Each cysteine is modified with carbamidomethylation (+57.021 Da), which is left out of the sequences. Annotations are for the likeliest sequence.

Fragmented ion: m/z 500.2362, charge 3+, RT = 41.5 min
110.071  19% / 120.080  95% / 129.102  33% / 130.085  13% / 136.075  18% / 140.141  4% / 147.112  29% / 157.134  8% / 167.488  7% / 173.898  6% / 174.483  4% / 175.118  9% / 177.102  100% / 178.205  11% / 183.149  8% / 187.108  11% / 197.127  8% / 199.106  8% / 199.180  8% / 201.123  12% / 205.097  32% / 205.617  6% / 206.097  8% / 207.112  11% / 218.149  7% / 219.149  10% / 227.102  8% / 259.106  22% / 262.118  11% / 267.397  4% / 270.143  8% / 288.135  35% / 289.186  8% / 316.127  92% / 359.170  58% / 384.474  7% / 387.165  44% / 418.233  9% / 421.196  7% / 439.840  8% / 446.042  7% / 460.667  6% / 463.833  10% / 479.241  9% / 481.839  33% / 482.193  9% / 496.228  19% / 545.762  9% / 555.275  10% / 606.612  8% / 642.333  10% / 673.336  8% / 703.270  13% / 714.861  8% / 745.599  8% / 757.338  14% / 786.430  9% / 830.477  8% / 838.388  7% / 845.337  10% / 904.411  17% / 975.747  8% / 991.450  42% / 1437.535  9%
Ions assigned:
mz,ion
147.11,y1 +K
218.15,y2 +A
289.19,y3 +A
418.23,y4 +E
757.34,y7 +DSH
904.41,y8 +F
991.45,y9 +S
496.23,y9(2+)
545.76,y10(2+) +V
205.10,b2 +GF
262.12,b3 +G
129.10,y1-H2O
130.09,y1-NH3
201.12,y2-NH3
177.10,a2
187.11,int. VS
110.07,Imm-H
120.08,Imm-F
First choice: GFGFVSFDSHEAAK (prob. 0.99)
Molecular formula: C69H95N17O21; Calculated monoisotopic mass: 1497.6888 Da; Error: -1.4 ppm; Bonds covered: 10 of 13; Measured neutral mass: 1497.687 Da; Residues whose order the peaks leave open: G1-F2, D8-H10

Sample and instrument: Conditions of this sample: run type: standard. Fragmentation by HCD. Material: synthetic peptides.